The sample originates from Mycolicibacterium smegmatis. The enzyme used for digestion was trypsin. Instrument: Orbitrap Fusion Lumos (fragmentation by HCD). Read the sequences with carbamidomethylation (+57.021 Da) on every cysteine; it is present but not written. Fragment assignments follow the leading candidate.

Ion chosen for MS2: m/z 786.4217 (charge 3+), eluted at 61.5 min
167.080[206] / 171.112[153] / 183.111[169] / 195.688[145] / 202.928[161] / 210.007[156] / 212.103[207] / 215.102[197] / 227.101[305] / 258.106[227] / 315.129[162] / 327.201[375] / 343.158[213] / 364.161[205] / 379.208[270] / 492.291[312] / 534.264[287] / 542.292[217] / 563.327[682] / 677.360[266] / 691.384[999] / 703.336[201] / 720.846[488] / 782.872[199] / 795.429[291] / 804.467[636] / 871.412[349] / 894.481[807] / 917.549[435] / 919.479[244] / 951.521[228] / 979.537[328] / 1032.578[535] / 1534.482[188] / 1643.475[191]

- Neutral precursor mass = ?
  Multiplying (m/z − 1.00728) by 3 gives a neutral mass of 2356.243 Da.

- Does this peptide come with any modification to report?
  Modifications to report: none.

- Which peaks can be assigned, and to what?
  y3: 379.208
y4: 492.291
y5: 563.327
y6: 691.384
y7: 804.467
y8: 917.549
y9: 1032.578
y14++: 795.429
y16++: 894.481
y18++: 979.537
b3: 212.103
b15++: 720.846
int(GL): 171.112
int(EQ): 258.106
int(QAD): 315.129
int(PTK): 327.201
int(GPST): 343.158

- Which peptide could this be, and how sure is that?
  GGPSTGLPTKTEQADLLQALFGR
Certainty: confident

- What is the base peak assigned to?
  At m/z 691.384: y6, corresponding to the last 6 residues (QALFGR), charge 1+.

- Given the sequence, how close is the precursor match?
  The calculated value is m/z 786.4202, and the resulting error is +1.9 ppm.